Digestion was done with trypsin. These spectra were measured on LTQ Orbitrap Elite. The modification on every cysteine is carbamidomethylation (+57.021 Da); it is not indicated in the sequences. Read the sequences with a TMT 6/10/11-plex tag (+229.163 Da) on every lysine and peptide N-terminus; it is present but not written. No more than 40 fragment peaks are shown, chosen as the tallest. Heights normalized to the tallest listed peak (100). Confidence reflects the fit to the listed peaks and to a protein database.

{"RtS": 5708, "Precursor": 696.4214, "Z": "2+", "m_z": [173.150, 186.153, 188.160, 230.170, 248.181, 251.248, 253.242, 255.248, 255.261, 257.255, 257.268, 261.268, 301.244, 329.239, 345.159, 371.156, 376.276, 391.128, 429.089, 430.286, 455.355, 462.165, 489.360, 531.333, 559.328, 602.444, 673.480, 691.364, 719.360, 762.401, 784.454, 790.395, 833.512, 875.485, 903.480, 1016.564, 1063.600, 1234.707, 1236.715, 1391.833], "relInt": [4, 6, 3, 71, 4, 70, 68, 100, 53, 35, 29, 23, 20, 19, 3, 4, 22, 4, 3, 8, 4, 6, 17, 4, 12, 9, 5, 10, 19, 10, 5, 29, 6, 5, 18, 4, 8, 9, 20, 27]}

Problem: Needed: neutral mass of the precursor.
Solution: Evaluating 2 × (m/z − 1.00728) gives 1390.828 Da.

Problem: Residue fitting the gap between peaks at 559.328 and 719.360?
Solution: It works out to 160.032, which fits cysteine (C) with carbamidomethylation (residue mass 160.031).

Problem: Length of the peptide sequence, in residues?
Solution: Its length is 8 residues.

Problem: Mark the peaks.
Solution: y1 (376.276) | y2 (489.360) | y3 (602.444) | y4 (673.480) | y5 (833.512) | y7 (1063.600) | b1 (329.239) | b2 (430.286) | b3 (559.328) | b4 (719.360) | b5 (790.395) | b6 (903.480) | b7 (1016.564) | a1 (301.244) | a3 (531.333) | a4 (691.364) | a5 (762.401) | a6 (875.485) | prec (1391.833) | internal CAI (345.159) | internal TEC (391.128) | internal TECA (462.165) | intact tag (230.170)

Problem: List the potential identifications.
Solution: VTECAIIK 0.99

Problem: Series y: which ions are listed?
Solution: y1, y2, y3, y4, y5 and y7.

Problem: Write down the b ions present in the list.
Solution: b1, b2, b3, b4, b5, b6 and b7.